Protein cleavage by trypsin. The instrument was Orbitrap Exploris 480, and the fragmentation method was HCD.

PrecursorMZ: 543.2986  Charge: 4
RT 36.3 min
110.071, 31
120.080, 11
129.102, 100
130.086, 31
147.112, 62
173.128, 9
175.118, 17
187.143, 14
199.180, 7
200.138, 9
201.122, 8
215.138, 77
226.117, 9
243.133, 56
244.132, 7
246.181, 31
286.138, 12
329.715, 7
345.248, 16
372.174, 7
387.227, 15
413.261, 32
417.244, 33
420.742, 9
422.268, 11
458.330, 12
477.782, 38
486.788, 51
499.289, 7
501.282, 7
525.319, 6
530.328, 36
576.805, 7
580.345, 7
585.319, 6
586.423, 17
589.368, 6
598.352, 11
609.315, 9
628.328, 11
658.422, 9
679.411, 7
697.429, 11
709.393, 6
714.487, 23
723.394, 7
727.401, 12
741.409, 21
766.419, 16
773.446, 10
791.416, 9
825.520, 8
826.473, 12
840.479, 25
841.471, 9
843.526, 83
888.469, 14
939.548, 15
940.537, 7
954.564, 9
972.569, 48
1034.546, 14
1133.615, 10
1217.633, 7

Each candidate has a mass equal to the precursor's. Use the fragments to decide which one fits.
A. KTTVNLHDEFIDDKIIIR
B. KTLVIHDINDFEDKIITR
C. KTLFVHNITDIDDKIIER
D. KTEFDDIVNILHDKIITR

C. Number of matched b and y ions: 2 for A, 1 for B, 16 for C and 1 for D.

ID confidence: firm
Fragment annotation: 110.07 -> immonium H | 120.08 -> immonium F | 175.12 -> y1 | 329.72 -> y5²⁺ | 387.23 -> y6²⁺ | 417.24 -> y3 | 420.74 -> b7²⁺ | 501.28 -> y8²⁺ | 530.33 -> y4 | 576.81 -> b10-NH3²⁺ | 585.32 -> b10²⁺ | 589.37 -> b5 | 609.32 -> y10²⁺ | 658.42 -> y5 | 709.39 -> b6-NH3 | 773.45 -> y6 | 791.42 -> y13²⁺ | 840.48 -> b7 | 888.47 -> y7 | 1217.63 -> y10